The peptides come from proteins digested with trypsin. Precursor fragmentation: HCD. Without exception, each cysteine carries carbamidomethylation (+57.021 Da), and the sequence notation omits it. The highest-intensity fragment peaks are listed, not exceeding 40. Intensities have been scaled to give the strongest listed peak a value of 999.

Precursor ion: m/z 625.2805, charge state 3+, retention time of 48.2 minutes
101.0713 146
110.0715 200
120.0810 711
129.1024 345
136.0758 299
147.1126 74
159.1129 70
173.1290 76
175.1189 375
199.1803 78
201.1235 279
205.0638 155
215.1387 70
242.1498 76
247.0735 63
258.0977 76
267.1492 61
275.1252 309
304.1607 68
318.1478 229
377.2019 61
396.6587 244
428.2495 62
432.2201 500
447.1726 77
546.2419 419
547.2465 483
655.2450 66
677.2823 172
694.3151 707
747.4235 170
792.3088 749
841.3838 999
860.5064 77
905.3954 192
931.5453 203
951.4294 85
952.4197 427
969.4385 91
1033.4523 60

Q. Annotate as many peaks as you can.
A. 175.1189 (y1); 304.1607 (y2); 432.2201 (y3); 547.2465 (y4); 694.3151 (y5); 841.3838 (y6); 969.4385 (y7); 275.1252 (b2); 447.1726 (b4); 546.2419 (b5); 677.2823 (b6); 792.3088 (b7); 396.6587 (b7^2); 905.3954 (b8); 1033.4523 (b9); 951.4294 (y7-H2O); 952.4197 (y7-NH3); 242.1498 (internal LQ); 247.0735 (internal MD); 101.0713 (imm. Q); 110.0715 (imm. H); 120.0810 (imm. F)

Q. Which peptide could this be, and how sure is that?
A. HHGDVMDLQFFDQER [almost certain, 99%]

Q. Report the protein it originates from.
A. Nucleoporin Nup43 (NUP43, Q8NFH3, Homo sapiens), residues 73 to 87.